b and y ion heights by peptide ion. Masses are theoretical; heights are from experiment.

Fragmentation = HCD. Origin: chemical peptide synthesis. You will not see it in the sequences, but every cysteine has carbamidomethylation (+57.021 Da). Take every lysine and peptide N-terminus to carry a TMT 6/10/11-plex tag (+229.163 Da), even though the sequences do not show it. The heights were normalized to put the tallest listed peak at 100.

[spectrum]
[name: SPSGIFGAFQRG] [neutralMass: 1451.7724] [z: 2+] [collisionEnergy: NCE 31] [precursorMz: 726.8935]
Product m/z  Height  annotation
317.202  100  b1
1136.585  66  y11
689.377  25  b11++
946.520  20  b8
671.393  18  b5
782.394  13  y7
558.308  9  b4
875.482  9  b7
1093.588  9  b9
818.461  8  b6
635.326  7  y6
501.287  6  b3
568.796  6  y11++
952.500  4  y9
1039.532  4  y10
1221.646  4  b10
232.140  3  y2
507.267  3  y4
578.305  3  y5
360.199  2  y3

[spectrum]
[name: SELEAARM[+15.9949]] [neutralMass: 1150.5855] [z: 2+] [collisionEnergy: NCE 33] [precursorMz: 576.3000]
Product m/z  Height  annotation
493.777  100  b7++
688.371  69  b4
759.409  39  b5
830.446  38  b6
446.245  32  b2
166.053  26  y1
464.229  26  y4
559.329  18  b3
317.202  14  b1
706.355  14  y6
593.271  6  y5
835.398  6  y7
393.191  4  y3
322.154  3  y2

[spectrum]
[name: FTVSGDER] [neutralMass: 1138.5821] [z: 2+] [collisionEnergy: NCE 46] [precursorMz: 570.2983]
Product m/z  Height  annotation
304.162  100  y2
175.119  60  y1
478.286  29  b2
377.239  24  b1
577.355  10  b3
836.435  9  b6
664.387  5  b4
763.358  4  y7
563.242  3  y5
721.408  3  b5
476.210  2  y4
662.310  2  y6

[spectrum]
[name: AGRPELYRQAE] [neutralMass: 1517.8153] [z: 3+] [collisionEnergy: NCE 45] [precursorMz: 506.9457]
Product m/z  Height  annotation
148.060  100  y1
370.716  98  b5++
358.229  85  b2
301.207  77  b1
779.405  74  y6
257.669  62  b3++
508.790  62  b7++
666.321  60  y5
1005.500  53  y8
427.258  47  b6++
586.841  43  b8++
503.257  26  y4
908.447  26  y7
219.098  21  y2

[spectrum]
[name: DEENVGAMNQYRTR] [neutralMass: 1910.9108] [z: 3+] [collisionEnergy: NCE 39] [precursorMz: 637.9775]
Product m/z  Height  annotation
717.325  100  b4
603.282  47  b3
175.119  41  y1
784.368  33  y13++
873.415  27  b6
474.240  25  b2
944.452  22  b7
345.197  21  b1
655.325  19  y11++
276.167  16  y2
869.407  16  b13++
719.846  13  y12++
548.769  12  y9++
816.394  11  b5
598.304  9  y10++
484.740  8  y7++
520.259  7  y8++
818.883  7  b12++
362.198  5  y5++
837.433  5  y6
1096.532  5  y9
595.331  4  y4
1075.493  4  b8
298.169  3  y4++
723.390  3  y5
968.473  3  y7
216.638  2  y3++
432.268  2  y3
1039.510  2  y8
1189.536  1  b9

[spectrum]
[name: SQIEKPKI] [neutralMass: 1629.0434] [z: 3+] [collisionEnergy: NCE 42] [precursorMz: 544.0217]
Product m/z  Height  annotation
586.413  100  y3
445.261  43  b2
687.387  34  b4
522.826  33  b5++
317.202  30  b1
472.339  24  y4++
558.345  23  b3
536.860  13  y5++
593.402  12  y6++
657.431  11  y7++
489.360  9  y2
943.670  3  y4
1072.713  3  y5
571.353  2  b6++
1044.645  2  b5

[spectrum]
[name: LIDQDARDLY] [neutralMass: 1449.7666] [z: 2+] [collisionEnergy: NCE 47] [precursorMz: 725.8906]
Product m/z  Height  annotation
571.365  100  b3
343.254  97  b1
637.330  96  y5
814.451  56  b5
456.338  49  b2
880.416  19  y7
699.424  15  b4
182.081  11  y1
885.488  9  b6
295.165  7  y2
566.293  7  y4
752.357  5  y6
995.443  4  y8

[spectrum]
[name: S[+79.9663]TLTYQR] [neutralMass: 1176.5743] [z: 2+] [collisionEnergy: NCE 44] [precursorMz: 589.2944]
Product m/z  Height  annotation
175.119  100  y1
567.289  23  y4
466.241  15  y3
303.178  14  y2
781.420  14  y6
680.373  13  y5
397.169  10  b1
611.300  5  b3
498.216  3  b2

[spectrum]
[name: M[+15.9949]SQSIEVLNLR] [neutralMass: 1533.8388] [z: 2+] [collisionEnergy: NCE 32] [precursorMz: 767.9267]
Product m/z  Height  annotation
1158.648  100  y10
175.119  96  y1
614.398  86  y5
1071.616  62  y9
921.455  60  b6
943.557  47  y8
1020.523  38  b7
377.206  35  b1
743.441  31  y6
856.525  25  y7
515.330  22  y4
792.412  19  b5
402.246  18  y3
1133.607  18  b8
1247.650  18  b9
1360.734  18  b10
592.296  17  b3
288.203  16  y2
679.328  16  b4
464.238  13  b2

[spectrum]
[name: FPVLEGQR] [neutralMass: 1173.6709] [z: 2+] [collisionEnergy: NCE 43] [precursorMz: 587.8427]
Product m/z  Height  annotation
377.239  100  b1
798.447  80  y7
360.199  78  y3
175.119  77  y1
573.360  56  b3
686.444  24  b4
474.291  16  b2
602.326  16  y5
489.242  11  y4
815.486  11  b5
701.394  9  y6
303.178  6  y2
245.124  4  y4++
872.508  4  b6
399.727  1  y7++

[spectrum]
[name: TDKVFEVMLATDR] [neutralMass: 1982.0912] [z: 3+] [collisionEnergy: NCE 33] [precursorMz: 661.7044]
Product m/z  Height  annotation
175.119  100  y1
639.379  90  b7++
589.845  76  b6++
704.899  76  b8++
769.434  52  y11++
904.997  48  b12++
761.441  43  b9++
446.245  33  b2
847.484  33  b11++
796.960  29  b10++
451.789  24  b4++
525.323  24  b5++
805.424  24  y7
402.255  19  b3++
575.315  19  y5
706.355  19  y6
826.948  14  y12++
934.466  14  y8
1081.535  14  y9
462.231  10  y4
1180.603  5  y10